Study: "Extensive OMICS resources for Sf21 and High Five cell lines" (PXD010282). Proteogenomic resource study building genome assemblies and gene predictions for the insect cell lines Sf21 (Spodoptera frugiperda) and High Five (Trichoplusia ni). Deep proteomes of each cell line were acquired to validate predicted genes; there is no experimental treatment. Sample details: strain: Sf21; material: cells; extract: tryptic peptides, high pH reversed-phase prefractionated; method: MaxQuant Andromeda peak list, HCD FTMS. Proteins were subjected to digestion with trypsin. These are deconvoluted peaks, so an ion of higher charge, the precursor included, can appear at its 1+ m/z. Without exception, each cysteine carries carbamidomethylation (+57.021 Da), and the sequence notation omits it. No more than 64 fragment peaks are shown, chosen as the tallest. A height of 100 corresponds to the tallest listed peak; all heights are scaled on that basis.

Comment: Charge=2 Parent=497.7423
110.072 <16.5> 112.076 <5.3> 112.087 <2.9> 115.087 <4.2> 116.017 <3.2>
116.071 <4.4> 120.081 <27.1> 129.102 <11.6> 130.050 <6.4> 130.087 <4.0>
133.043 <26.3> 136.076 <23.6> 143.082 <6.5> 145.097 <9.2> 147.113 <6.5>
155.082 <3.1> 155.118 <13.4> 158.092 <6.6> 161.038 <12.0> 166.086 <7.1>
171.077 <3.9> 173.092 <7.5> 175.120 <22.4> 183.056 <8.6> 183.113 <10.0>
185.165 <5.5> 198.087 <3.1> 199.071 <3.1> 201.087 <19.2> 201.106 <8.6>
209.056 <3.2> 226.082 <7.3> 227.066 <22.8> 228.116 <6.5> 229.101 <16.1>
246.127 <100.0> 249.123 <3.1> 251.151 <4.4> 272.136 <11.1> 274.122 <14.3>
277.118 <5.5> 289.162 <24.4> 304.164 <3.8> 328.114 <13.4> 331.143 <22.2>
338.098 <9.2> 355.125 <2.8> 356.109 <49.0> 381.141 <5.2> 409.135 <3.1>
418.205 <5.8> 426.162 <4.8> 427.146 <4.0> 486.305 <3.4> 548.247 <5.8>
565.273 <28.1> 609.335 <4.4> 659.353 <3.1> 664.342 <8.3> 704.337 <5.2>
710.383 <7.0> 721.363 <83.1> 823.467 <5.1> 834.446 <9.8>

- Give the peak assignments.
  m/z 175.120: y1+ +R
m/z 289.162: y2+ +N
m/z 418.205: y3+ +E
m/z 565.273: y4+ +F
m/z 664.342: y5+ +V
m/z 721.363: y6+ +G
m/z 834.446: y7+ +L
m/z 274.122: b2+ +CL
m/z 331.143: b3+ +G
m/z 158.092: y1-NH3+
m/z 272.136: y2-NH3+
m/z 548.247: y4-NH3+
m/z 704.337: y6-NH3+
m/z 133.043: a1+
m/z 246.127: a2+
m/z 249.123: int(FE-CO)
m/z 277.118: int(FE)
m/z 304.164: int(GVF)
m/z 112.087: imm R-NH3
m/z 120.081: imm F

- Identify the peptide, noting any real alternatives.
  CLGVFENR
Assignment confidence: confident